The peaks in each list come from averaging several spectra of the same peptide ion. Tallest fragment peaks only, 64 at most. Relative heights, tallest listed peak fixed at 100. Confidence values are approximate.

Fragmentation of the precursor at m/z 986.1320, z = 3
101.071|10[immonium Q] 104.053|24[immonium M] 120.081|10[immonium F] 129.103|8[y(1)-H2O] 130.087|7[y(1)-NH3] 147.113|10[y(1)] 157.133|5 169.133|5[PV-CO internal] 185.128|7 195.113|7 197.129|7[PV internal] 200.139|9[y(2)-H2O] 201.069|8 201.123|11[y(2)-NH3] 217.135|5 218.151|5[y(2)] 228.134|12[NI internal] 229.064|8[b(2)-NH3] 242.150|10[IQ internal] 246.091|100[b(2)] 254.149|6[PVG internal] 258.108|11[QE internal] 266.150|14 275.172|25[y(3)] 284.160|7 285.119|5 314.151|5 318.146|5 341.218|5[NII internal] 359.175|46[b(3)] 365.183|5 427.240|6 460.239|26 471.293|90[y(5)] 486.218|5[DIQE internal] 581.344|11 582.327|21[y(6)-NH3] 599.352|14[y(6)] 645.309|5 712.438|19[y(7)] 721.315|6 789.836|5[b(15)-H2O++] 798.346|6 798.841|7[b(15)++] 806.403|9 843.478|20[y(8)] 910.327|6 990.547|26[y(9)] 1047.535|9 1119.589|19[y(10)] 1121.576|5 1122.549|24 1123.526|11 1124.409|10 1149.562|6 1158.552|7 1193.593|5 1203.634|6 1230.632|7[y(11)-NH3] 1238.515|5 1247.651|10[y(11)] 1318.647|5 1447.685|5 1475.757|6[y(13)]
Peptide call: MNIIN(deam)GGEHADN(deam)NVDIQEFMIQPVGAK (weak, 45%) / MNIIN(deam)GGEHADNN(deam)VDIQEFMIQPVGAK (weak, 45%) / MNIINGGEHADN(deam)N(deam)VDIQEFMIQPVGAK (very weak, 10%)
These differ only in where the modification sits.
Source protein: Enolase (eno, P0A6P9) | Protein positions: 151-177 | Taxon: Escherichia coli

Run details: The sample was obtained from Escherichia coli. The method of fragmentation was HCD.